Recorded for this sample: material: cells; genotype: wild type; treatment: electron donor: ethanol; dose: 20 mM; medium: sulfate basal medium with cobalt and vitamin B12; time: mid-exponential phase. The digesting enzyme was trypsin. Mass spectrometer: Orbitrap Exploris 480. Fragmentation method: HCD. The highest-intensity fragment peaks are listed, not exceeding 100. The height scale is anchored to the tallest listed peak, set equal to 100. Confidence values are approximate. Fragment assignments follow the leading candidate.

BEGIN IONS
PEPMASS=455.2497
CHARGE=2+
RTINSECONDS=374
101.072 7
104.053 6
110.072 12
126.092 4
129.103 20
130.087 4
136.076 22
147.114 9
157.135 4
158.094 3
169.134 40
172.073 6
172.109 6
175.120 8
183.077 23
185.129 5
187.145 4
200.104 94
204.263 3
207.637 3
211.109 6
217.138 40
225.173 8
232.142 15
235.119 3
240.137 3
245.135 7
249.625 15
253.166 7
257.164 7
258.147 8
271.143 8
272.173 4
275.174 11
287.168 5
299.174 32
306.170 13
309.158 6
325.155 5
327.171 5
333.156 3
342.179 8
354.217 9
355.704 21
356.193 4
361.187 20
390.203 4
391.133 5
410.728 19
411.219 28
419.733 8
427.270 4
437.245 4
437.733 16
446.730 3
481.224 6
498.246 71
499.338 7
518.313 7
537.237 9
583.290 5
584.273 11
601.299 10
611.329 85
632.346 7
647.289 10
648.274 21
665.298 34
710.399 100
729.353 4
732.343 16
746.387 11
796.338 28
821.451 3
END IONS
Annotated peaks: 175.120 [y1 +R] | 232.142 [y2 +G] | 361.187 [y3 +E] | 498.246 [y4 +H] | 249.625 [y4++] | 611.329 [y5 +L] | 306.170 [y5++] | 710.399 [y6 +V] | 355.704 [y6++] | 419.733 [y7++ +Q] | 200.104 [b2 +AQ] | 299.174 [b3 +V] | 158.094 [y1-NH3] | 481.224 [y4-NH3] | 410.728 [y7-H2O++] | 411.219 [y7-NH3++] | 183.077 [b2-NH3] | 172.109 [a2] | 101.072 [imm Q] | 110.072 [imm H]
Best hit: AQVLHEGR
Estimated confidence: 99%
Runners-up: -
Molecular formula: C38H64N14O12 | Theoretical neutral mass: 908.4828 Da | Bond coverage: 7 of 7 | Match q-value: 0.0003 | From protein: Transketolase (C3Y92_20370, A0A4P6I673) | Position in protein: 180-187